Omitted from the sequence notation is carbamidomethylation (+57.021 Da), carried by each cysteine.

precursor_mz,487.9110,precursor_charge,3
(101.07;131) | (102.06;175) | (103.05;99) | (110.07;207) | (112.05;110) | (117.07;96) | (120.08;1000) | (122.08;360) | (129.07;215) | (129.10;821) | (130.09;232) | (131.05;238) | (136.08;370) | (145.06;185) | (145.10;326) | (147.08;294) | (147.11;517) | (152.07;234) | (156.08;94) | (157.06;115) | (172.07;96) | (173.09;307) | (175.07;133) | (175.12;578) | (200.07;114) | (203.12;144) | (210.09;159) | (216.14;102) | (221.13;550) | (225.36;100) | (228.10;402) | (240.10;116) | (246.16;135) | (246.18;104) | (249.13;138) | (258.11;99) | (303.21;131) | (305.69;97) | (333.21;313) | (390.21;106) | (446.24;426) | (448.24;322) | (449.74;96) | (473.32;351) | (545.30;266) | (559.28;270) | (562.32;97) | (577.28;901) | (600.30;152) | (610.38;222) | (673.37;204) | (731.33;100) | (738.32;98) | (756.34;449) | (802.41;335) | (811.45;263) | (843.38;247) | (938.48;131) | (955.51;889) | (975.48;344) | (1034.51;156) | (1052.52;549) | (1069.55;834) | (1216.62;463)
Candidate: GSTFNGSSNHGIKR
ID confidence: very high
Modified residues: none | Theoretical neutral mass: 1460.7120 Da | Precursor mass error: -0.6 ppm | Matched intensity: 37% | Bonds covered: 10 of 13 | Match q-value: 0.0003 | Protein match: tRNA (guanine(10)-N(2))-methyltransferase (TRM11, Q12463) | Position in protein: 406-419 | Order not shown by the fragments: G1-S2, S8-N9, G11-I12
Annotation: {"175.12": "y(1)", "303.21": "y(2)", "473.32": "y(4)", "610.38": "y(5)", "305.69": "y(5)²⁺", "811.45": "y(7)", "449.74": "y(8)²⁺", "955.51": "y(9)", "1069.55": "y(10)", "1216.62": "y(11)", "145.06": "b(2)", "938.48": "y(9)-NH3", "1052.52": "y(10)-NH3", "600.30": "y(11)-NH3²⁺", "228.10": "b(3)-H2O", "117.07": "a(2)", "110.07": "imm(H)", "120.08": "imm(F)"}

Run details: The study's record names Chlamydomonas reinhardtii and Saccharomyces cerevisiae. Sample conditions: material: cell lysate; medium: full medium with 2% glucose; extract: GFP-Trap co-immunoprecipitation, on-bead tryptic digest. Protease used: trypsin. Instrument used: Q Exactive HF. Fragments with a clear isotope pattern were recalculated as singly charged ions.